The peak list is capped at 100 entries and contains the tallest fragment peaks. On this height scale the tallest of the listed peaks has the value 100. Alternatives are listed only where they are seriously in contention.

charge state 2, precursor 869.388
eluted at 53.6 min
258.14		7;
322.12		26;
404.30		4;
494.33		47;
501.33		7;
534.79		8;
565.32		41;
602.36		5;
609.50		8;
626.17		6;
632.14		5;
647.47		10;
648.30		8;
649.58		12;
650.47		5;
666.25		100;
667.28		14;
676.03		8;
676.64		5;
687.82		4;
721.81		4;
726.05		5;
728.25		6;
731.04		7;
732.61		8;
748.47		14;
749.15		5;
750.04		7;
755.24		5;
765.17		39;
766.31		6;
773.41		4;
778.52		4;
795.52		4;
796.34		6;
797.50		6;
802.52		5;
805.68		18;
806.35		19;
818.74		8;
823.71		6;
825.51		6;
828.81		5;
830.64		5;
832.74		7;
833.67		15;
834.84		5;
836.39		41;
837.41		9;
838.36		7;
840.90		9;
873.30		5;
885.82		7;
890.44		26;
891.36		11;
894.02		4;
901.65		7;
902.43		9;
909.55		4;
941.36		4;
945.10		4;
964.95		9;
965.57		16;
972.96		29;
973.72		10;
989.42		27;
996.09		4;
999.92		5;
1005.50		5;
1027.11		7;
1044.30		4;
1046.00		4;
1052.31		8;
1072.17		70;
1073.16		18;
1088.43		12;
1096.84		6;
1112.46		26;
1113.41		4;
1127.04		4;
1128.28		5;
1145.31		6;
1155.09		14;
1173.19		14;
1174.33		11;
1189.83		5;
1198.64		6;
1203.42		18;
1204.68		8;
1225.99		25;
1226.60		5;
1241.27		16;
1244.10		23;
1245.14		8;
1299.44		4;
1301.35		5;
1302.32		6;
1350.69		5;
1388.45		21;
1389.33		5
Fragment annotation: 494.33 (y4+) | 565.32 (y5+) | 666.25 (y6+) | 765.17 (y7+) | 836.39 (y8+) | 965.57 (y9+) | 1112.46 (y10+) | 1241.27 (y11+) | 1388.45 (y12+) | 626.17 (b4+) | 773.41 (b5+) | 902.43 (b6+) | 1072.17 (b8+) | 1173.19 (b9+) | 1301.35 (b11+) | 755.24 (b5-H2O+) | 1226.60 (b10-H2O+) | 322.12 (y2+ or a2+) | 667.28 (y6+ M+1) | 766.31 (y7+ M+1) | 837.41 (y8+ M+1) | 1073.16 (b8+ M+1) | 1113.41 (y10+ M+1) | 1174.33 (b9+ M+1) | 1389.33 (y12+ M+1)
Best hit: WYFEFEAVTAGDM(+15.99)R
ID confidence: very strong
PTMs: oxidation on M13; Calculated monoisotopic mass: 1736.7505 Da; Matched intensity: 47%; Cleavages seen: 10 of 13; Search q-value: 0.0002; Source protein: Ryanodine receptor 2 (Ryr2, E9Q401); Organism: Mus musculus; Residues whose order the peaks leave open: W1-Y2, D12-R14

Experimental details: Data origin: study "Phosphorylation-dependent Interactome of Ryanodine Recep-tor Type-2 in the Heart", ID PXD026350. The sample was sourced from Mus musculus. Recorded for this sample: material: heart ventricle lysate. Digestion protease: trypsin. The mass spectrometer used was LTQ Orbitrap Discovery, with CID as the fragmentation method. Fragment masses are of low resolution, good to about 0.5 m/z.